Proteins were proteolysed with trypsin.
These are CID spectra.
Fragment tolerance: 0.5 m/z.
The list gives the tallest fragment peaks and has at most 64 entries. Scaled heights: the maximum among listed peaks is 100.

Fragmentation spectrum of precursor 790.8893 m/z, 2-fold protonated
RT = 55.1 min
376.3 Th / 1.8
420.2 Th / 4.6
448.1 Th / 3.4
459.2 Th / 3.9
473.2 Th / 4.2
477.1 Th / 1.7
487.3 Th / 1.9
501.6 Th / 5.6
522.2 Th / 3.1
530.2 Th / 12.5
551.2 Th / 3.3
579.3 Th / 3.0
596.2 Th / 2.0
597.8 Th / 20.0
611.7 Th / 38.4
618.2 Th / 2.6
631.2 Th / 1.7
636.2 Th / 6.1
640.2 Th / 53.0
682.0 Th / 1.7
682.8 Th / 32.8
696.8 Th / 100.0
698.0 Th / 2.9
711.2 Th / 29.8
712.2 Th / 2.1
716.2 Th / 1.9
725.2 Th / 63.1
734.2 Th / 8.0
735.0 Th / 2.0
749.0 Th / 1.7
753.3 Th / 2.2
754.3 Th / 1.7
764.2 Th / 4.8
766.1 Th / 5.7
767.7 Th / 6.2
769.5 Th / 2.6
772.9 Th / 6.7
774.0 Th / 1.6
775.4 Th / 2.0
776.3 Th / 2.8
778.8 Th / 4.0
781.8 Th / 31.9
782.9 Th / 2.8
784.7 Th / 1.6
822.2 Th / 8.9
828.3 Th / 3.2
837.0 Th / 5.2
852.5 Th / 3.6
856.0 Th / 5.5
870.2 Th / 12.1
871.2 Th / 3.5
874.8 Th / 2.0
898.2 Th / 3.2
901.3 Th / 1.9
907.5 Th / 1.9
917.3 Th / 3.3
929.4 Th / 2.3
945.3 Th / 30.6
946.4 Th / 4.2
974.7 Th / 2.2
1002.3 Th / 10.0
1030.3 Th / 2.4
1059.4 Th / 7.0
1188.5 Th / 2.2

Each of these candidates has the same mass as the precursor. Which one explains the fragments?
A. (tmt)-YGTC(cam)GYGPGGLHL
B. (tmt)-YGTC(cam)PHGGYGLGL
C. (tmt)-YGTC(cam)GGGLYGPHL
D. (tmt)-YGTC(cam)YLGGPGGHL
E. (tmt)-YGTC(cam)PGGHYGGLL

B: (tmt)-YGTC(cam)PHGGYGLGL. The b and y ion matches total 6 for A, 18 for B, 6 for C, 7 for D and 12 for E.

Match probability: 99%
Identified fragments:
y5 522.2
b8++ 530.2
b3 551.2
y6 579.3
b9++ 611.7
y7-H2O 618.2
y7 636.2
b10++ 640.2
b11++ 696.8
b4 711.2
b4 M+1 712.2
b12++ 725.2
precursor-H2O++ 781.8
y9 870.2
y9 M+1 871.2
a6 917.3
b6 945.3
b6 M+1 946.4
b7 1002.3
y10 1030.3
b8 1059.4
y12 1188.5